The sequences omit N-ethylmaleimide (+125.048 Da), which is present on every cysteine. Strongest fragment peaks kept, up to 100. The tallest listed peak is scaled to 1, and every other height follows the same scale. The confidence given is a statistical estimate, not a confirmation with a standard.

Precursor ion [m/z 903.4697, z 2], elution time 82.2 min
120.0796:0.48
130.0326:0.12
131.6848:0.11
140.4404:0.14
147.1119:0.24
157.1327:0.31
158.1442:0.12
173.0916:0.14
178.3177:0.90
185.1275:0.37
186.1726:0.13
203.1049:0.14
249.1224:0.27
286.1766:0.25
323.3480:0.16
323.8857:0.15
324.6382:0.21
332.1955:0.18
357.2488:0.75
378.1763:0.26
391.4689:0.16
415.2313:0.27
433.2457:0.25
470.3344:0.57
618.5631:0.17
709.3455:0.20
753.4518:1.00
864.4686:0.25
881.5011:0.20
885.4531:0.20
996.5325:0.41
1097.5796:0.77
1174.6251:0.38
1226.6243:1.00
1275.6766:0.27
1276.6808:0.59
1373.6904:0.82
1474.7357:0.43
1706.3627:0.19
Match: ALFTFETDQPGELPLK
Reliability: almost certain
Chemical formula: C84H128N18O26
Calculated monoisotopic mass: 1804.9247 Da
Matched intensity: 63%
Bond coverage: 11 of 15
Residues whose order the peaks leave open: A1-L2, P10-E12, P14-L15
Fragment matches: 120.0796 = immonium F; 147.1119 = y1; 157.1327 = a2; 185.1275 = b2; 249.1224 = FT internal; 332.1955 = b3; 357.2488 = y3; 415.2313 = b4-H2O; 433.2457 = b4; 470.3344 = y4; 709.3455 = b6; 753.4518 = y7; 881.5011 = y8; 996.5325 = y9; 1097.5796 = y10; 1226.6243 = y11; 1373.6904 = y12; 1474.7357 = y13

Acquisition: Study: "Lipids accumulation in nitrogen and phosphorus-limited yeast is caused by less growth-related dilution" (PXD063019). Species in the dataset: Yarrowia lipolytica and Rhodotorula toruloides. Conditions of this sample: strain: IFO0880; material: cells; method: label-free data-dependent acquisition, Orbitrap Fusion Lumos. Digestion enzyme: trypsin. The technique used to fragment the peptides was HCD.